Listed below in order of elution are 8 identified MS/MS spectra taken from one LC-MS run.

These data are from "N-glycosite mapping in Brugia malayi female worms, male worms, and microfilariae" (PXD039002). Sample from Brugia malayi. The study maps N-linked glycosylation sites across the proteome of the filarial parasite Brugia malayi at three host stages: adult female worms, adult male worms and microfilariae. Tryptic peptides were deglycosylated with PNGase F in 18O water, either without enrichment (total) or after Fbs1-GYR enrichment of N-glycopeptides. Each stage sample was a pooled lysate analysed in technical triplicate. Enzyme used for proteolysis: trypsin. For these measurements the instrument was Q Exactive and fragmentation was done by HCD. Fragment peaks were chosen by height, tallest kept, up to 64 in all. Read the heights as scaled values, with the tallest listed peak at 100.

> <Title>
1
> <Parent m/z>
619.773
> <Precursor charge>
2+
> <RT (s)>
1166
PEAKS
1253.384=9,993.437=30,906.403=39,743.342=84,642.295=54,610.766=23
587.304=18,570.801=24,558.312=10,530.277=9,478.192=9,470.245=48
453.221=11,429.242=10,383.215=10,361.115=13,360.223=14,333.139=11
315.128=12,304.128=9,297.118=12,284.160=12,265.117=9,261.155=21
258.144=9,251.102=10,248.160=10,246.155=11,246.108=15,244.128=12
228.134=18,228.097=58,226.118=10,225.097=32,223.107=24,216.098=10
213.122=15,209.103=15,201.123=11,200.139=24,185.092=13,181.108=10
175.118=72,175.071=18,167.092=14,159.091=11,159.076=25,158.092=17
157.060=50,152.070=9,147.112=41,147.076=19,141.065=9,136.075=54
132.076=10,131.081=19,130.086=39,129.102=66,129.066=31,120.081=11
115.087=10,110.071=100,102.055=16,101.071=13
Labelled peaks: 110.071: imm H, 743.342: y7, 175.118: y1, 228.097: b3-H2O, 642.295: y6, 136.075: imm Y, 157.060: b2-H2O, 470.245: y4, 906.403: y8, 225.097: int(SH), 993.437: y9, 159.076: int(SA), 223.107: int(SY-CO), 610.766: precursor-H2O^2, 147.076: a2, 131.081: int(SA-CO), 175.071: b2, 158.092: y1-NH3, 209.103: int(HA), 246.108: b3, 315.128: b4-H2O, 453.221: y4-NH3, 246.155: y2, 333.139: b4, 251.102: int(SY), 383.215: y3, 181.108: int(HA-CO), 141.065: int(SA-H2O), 265.117: int(YT), 478.192: b5-H2O
Top candidate: SSASYTGDSHAR
P(correct): 0.99
Molecular formula: C49H75N17O21
Matched intensity: 61%
Bonds covered: 9 of 11
Measured neutral mass: 1237.531 Da
Order not fixed by the main ion series: G7-D8

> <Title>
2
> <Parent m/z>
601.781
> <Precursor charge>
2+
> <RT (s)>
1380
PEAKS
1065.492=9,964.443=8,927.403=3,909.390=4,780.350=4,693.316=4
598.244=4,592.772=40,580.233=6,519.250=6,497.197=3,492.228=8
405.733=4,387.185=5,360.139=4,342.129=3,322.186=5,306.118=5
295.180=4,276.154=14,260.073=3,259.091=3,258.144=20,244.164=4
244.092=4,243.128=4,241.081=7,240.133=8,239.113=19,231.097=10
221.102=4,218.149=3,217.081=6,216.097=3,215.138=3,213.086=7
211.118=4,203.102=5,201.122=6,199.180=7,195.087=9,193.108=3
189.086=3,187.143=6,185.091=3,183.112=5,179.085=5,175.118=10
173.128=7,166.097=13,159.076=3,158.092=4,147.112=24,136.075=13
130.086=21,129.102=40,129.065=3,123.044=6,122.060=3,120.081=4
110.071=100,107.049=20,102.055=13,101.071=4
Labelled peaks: 110.071: imm H, 129.102: y1-H2O, 592.772: precursor-H2O^2, 147.112: y1, 130.086: y1-NH3, 258.144: y2-H2O, 239.113: b2, 276.154: y2, 102.055: imm E, 231.097: int(TE), 1065.492: y9, 964.443: y8, 492.228: y4, 241.081: int(EE-H2O), 173.128: int(IS-CO), 213.086: int(TE-H2O), 201.122: int(IS), 217.081: int(SE), 580.233: b5-H2O, 187.143: int(TI-CO), 203.102: int(TE-CO), 387.185: y3-H2O, 183.112: int(IS-H2O), 909.390: b8-H2O, 211.118: a2, 598.244: b5, 221.102: b2-H2O, 780.350: b7-H2O, 693.316: b6-H2O, 360.139: int(TEE), 342.129: int(TEE-H2O), 189.086: int(SE-CO), 215.138: int(TI), 259.091: int(EE), 927.403: b8, 497.197: b4
Top candidate: HTEETISEEK
P(correct): 0.99
Molecular formula: C49H79N13O22
Matched intensity: 73%
Bonds covered: 7 of 9
Taxon: Brugia malayi
Measured neutral mass: 1201.547 Da
Order not fixed by the main ion series: S7-E8

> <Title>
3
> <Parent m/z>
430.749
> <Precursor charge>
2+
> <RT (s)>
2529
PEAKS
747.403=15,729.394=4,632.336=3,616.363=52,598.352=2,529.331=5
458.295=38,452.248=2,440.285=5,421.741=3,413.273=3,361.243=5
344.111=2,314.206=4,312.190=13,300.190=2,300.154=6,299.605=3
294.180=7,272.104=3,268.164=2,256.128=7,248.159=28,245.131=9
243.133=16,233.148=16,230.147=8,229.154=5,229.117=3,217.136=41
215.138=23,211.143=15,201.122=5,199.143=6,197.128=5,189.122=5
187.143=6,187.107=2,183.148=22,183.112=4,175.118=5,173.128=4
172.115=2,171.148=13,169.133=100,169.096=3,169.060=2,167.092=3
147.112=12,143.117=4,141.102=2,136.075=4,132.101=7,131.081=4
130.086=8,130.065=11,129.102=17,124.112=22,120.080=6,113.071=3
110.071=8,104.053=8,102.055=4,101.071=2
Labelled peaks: 616.363: y6, 217.136: a2, 458.295: y4, 248.159: y2, 129.102: y1-H2O, 747.403: y7, 312.190: int(PLT), 147.112: y1, 245.131: b2, 130.086: y1-NH3, 230.147: y2-H2O, 104.053: imm M, 256.128: int(SAP), 294.180: int(PLT-H2O), 529.331: y5, 361.243: y3, 440.285: y4-H2O, 729.394: y7-H2O, 421.741: precursor-H2O^2, 598.352: y6-H2O
Top candidate: LMSAPLTK
P(correct): 0.99
Molecular formula: C38H69N9O11S
Matched intensity: 43%
Bonds covered: 7 of 7
Taxon: Brugia malayi
Measured neutral mass: 859.483 Da
Order not fixed by the main ion series: none

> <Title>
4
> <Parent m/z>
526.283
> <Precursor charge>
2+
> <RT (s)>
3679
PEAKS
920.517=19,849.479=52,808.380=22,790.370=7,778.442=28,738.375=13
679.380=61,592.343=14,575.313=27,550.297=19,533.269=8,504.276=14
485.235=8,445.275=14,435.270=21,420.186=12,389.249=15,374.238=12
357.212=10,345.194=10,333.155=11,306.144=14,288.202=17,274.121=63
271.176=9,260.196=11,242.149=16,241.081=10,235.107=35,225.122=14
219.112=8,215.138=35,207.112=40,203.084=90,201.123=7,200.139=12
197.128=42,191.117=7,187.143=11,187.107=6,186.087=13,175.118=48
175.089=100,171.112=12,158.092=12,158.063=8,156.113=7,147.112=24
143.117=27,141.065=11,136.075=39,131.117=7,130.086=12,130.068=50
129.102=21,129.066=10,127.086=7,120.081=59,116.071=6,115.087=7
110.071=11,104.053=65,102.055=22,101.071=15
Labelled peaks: 175.089: a2, 203.084: b2, 104.053: imm M, 274.121: b3, 679.380: y6, 120.081: imm F, 849.479: y8, 207.112: int(SF-CO), 235.107: int(SF), 778.442: y7, 143.117: int(AV-CO), 575.313: y5-NH3, 147.112: y1, 129.102: y1-H2O, 920.517: y9, 242.149: int(AAV), 306.144: int(SFA), 592.343: y5, 445.275: y4, 186.087: int(AN), 158.092: int(AN-CO), 374.238: y3, 130.086: y1-NH3, 171.112: int(AV), 420.186: int(SFAN), 260.196: y2, 333.155: int(FAN), 357.212: y3-NH3, 219.112: int(FA), 191.117: int(FA-CO), 187.107: int(VS)
Top candidate: MAAVSFANIK
P(correct): 0.99
Molecular formula: C47H78N12O13S
Matched intensity: 62%
Bonds covered: 9 of 9
Taxon: Brugia malayi
Measured neutral mass: 1050.551 Da
Order not fixed by the main ion series: none

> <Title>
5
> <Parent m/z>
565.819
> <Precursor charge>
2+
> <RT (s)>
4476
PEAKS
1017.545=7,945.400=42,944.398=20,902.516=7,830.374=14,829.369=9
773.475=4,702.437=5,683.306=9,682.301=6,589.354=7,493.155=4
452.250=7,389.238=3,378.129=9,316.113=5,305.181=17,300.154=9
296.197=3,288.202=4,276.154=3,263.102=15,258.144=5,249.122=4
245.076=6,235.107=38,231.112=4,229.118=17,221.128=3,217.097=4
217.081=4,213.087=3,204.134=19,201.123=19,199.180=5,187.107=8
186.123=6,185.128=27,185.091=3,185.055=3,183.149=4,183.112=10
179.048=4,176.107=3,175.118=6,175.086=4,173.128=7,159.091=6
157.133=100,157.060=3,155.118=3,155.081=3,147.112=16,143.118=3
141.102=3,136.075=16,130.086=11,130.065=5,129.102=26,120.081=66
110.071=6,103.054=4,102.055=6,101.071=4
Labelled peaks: 129.102: y1-H2O, 201.123: a2, 229.118: b2, 147.112: y1, 130.086: y1-NH3, 902.516: y8, 1017.545: y9, 589.354: y5, 102.055: imm E, 258.144: y2-H2O, 702.437: y6, 773.475: y7, 276.154: y2, 389.238: y3
Top candidate: IDEALSLLEK
P(correct): 0.90
Molecular formula: C50H87N11O18
Matched intensity: 19%
Bonds covered: 8 of 9
Taxon: Brugia malayi
Measured neutral mass: 1129.623 Da
Order not fixed by the main ion series: S6-L7

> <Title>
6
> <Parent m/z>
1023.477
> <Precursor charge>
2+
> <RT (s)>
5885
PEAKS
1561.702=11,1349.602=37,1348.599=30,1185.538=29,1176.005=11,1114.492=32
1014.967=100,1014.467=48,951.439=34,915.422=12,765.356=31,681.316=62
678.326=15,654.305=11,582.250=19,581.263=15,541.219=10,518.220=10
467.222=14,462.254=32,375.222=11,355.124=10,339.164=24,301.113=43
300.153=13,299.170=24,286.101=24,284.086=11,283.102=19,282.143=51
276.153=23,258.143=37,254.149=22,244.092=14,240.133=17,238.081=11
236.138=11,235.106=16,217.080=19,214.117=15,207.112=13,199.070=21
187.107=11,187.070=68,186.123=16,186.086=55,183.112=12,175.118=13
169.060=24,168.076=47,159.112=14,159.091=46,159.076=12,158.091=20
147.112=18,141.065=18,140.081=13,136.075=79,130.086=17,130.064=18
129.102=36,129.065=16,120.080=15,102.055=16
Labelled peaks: 1014.967: precursor-NH3^2, 136.075: imm Y, 187.070: int(GE), 681.316: b7-NH3, 186.086: b2, 282.143: b3-NH3, 1014.467: precursor-H2O^2, 168.076: b2-H2O, 159.091: imm W, 301.113: int(GEN), 1349.602: y11 M+1, 258.143: y2-H2O, 129.102: y1-H2O, 951.439: y8, 1114.492: y9, 462.254: y4, 765.356: y7, 1348.599: y11, 1185.538: y10, 339.164: b4-NH3, 299.170: b3, 169.060: b2-NH3, 276.153: y2, 199.070: int(SE-H2O), 158.091: a2, 582.250: b6-NH3, 283.102: int(GEN-H2O), 217.080: int(SE), 147.112: y1, 130.086: y1-NH3, 102.055: imm E, 235.106: int(YA), 186.123: int(NV-CO), 678.326: y6, 214.117: int(NV), 581.263: b6-H2O, 244.092: int(EN), 467.222: b5-H2O, 159.112: int(SV-CO), 207.112: int(YA-CO), 300.153: int(IGE), 159.076: int(GE-CO), 915.422: b9-NH3, 187.107: int(SV), 1561.702: y13, 375.222: y3
Top candidate: QGIGENVYAYWSSESVEK
P(correct): 0.99
Molecular formula: C91H132N22O32
Matched intensity: 84%
Bonds covered: 13 of 17
Measured neutral mass: 2044.939 Da
Order not fixed by the main ion series: Q1-G2, G4-E5, N6-V7, S13-E14

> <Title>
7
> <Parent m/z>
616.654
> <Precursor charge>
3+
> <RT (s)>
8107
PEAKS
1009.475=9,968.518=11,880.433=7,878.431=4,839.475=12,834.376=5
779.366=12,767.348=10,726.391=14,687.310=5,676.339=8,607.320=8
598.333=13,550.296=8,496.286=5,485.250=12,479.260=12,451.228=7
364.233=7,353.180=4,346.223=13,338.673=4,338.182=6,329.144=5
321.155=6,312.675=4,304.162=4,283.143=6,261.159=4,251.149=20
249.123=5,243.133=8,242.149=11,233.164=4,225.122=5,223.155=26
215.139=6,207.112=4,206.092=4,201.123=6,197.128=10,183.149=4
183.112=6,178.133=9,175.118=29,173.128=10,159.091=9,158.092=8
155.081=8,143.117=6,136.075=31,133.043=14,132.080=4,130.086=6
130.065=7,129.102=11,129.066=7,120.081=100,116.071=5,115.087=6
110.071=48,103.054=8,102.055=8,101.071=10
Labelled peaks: 120.081: imm F, 110.071: imm H, 136.075: imm Y, 175.118: y1, 223.155: a2, 251.149: b2, 726.391: y5, 133.043: imm C(cam), 346.223: b3-H2O, 598.333: y4, 485.250: y3, 839.475: y6, 479.260: b4, 242.149: int(LQ), 968.518: y7, 767.348: b6, 101.071: imm Q, 1009.475: b8, 676.339: y10-H2O^2, 102.055: imm E, 607.320: b5, 158.092: y1-NH3, 243.133: int(LE), 364.233: b3, 880.433: b7, 338.182: y2, 321.155: y2-NH3, 215.139: int(LE-CO), 225.122: int(LE-H2O), 261.159: int(LF), 304.162: b5^2, 233.164: int(LF-CO)
Top candidate: HILDQC[Carbamidomethyl]LELQLFYR
P(correct): 0.99
Molecular formula: C84H130N22O23S
Matched intensity: 70%
Bonds covered: 12 of 13
Taxon: Brugia malayi
Measured neutral mass: 1846.940 Da
Order not fixed by the main ion series: H1-I2

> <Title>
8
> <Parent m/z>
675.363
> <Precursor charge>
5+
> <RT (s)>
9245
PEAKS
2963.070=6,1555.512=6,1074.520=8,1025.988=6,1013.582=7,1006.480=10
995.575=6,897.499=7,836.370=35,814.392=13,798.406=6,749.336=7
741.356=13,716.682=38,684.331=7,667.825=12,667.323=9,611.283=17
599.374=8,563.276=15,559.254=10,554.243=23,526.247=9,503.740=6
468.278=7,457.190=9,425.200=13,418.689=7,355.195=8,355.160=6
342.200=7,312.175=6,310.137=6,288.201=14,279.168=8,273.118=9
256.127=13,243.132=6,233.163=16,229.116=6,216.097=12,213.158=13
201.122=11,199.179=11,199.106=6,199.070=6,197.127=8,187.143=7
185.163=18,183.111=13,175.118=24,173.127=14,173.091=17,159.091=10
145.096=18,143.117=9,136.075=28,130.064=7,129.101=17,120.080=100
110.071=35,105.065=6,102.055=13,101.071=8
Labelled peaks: 120.080: imm F, 716.682: y19^3, 836.370: y7, 110.071: imm H, 175.118: y1, 554.243: int(PPTEE), 185.163: int(VL-CO), 145.096: a2, 611.283: y11^2, 173.091: b2, 563.276: y4, 173.127: int(TV-CO), 102.055: imm E, 213.158: int(VL), 741.356: y13^2, 183.111: int(TV-H2O), 256.127: b3-H2O, 425.200: int(PPTE), 216.097: int(SQ), 667.825: y12^2, 201.122: int(TV), 559.254: y10-NH3^2, 1006.480: y9, 667.323: int(PPTEEL), 273.118: int(SQG), 457.190: int(PTEE), 1074.520: y19^2, 197.127: int(VP), 355.195: b4-H2O, 599.374: b6, 101.071: imm Q, 684.331: y18^3, 468.278: b5-H2O, 1013.582: b10, 418.689: y7^2, 749.336: y6, 342.200: int(LID), 243.132: int(EL), 995.575: b10-H2O, 503.740: y9^2, 312.175: y2, 199.106: int(PT), 1025.988: y18^2, 229.116: int(ID)
Top candidate: TATVLIDSIVLVPPTEELFISQGISADNHHR
P(correct): 0.90
Molecular formula: C150H242N40O48
Matched intensity: 76%
Bonds covered: 14 of 30
Measured neutral mass: 3371.779 Da
Order not fixed by the main ion series: T1-A2, T3-I6, D7-V10, L11-V12, P14-L18, S21-Q22, G23-I24, A26-D27, N28-H29